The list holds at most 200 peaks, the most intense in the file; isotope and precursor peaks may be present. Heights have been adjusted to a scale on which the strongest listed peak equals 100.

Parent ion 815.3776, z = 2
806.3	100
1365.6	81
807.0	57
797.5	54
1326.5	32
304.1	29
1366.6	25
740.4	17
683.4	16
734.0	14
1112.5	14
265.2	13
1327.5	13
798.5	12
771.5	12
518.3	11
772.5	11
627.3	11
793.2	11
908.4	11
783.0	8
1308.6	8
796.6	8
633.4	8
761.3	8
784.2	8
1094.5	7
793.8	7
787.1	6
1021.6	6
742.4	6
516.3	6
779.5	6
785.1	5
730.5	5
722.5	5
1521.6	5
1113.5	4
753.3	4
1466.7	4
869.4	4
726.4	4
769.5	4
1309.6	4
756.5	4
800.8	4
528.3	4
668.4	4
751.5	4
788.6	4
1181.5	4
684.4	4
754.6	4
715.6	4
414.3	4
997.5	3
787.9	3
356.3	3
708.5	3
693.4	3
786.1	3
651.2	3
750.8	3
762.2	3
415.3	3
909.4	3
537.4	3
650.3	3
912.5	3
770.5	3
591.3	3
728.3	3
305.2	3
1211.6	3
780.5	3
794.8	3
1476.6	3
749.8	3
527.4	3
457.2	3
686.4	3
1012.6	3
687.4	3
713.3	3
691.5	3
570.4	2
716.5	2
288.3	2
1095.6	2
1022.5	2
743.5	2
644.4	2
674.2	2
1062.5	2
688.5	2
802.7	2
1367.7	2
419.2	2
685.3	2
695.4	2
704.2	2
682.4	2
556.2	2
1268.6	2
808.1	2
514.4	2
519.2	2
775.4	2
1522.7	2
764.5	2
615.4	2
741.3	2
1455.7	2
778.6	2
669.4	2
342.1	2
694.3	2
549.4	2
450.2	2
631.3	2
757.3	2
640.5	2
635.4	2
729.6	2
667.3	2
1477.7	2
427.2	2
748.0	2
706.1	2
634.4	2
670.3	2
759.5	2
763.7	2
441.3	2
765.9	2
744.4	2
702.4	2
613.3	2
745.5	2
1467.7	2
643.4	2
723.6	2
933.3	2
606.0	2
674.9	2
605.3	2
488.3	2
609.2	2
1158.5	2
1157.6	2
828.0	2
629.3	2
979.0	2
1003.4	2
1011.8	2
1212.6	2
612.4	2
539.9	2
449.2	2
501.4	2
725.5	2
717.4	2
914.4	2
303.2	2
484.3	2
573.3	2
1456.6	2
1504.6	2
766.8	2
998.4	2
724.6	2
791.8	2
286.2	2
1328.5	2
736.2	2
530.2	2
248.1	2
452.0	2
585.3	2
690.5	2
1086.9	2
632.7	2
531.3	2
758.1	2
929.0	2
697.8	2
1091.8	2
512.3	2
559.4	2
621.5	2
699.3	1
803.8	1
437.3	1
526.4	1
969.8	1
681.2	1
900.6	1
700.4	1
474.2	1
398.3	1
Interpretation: (+26)-HTPSC(cam)LFQDVDER
Chance of being right: 0.85
PTMs: an acetaldehyde adduct on the N-terminus and carbamidomethylation on C5; Monoisotopic mass: 1628.7253 Da; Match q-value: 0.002; Measured neutral mass: 1628.741 Da; Order not fixed by the main ion series: C5-L6
Explained peaks: {"304.1": "y2", "419.2": "y3", "518.3": "y4", "633.4": "y5", "761.3": "y6", "908.4": "y7", "1181.5": "y9", "1268.6": "y10", "1365.6": "y11", "683.4": "y11++", "1466.7": "y12", "734.0": "y12++", "265.2": "b2", "869.4": "b7", "997.5": "b8", "1112.5": "b9", "1211.6": "b10", "1326.5": "b11", "1455.7": "b12", "704.2": "b6-H2O", "1094.5": "b9-H2O", "1308.6": "b11-H2O", "806.3": "precursor-H2O++", "519.2": "y4 isotope", "634.4": "y5 isotope", "762.2": "y6 isotope", "909.4": "y7 isotope", "998.4": "b8 isotope", "1095.6": "b9-H2O isotope", "1113.5": "b9 isotope", "1212.6": "b10 isotope", "1327.5": "b11 isotope", "1366.6": "y11 isotope", "1456.6": "b12 isotope", "1467.7": "y12 isotope"}

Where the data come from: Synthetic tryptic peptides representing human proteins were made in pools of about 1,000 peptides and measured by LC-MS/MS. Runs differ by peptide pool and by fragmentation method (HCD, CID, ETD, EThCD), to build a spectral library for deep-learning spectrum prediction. The sample: run type: standard; material: synthetic tryptic peptide pool. Acquisition: CID on Orbitrap Fusion ETD. Fragment tolerance: 0.5 m/z. The peptides are synthetic standards.